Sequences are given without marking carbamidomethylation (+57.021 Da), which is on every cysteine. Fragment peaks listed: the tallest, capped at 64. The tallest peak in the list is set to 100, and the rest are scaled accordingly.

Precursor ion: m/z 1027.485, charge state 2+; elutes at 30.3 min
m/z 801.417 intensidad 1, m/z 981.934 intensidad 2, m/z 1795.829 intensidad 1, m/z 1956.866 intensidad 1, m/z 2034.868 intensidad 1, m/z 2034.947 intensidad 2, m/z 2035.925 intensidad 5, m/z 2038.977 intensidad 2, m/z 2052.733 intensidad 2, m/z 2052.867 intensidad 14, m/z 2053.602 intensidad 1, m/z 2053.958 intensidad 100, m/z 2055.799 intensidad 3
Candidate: NKFQPSVDCGINGNGSGFR (0.60)
Peak assignments: {"801.42": "b7", "2053.96": "parent"}

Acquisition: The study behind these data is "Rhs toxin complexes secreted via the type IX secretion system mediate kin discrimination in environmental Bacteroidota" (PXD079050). Source species: Chryseobacterium nematophagum. The sample: material: culture supernatant (secreted proteins); time: overnight culture; extract: TCA precipitation. Enzyme used for proteolysis: trypsin. Acquired on timsTOF HT.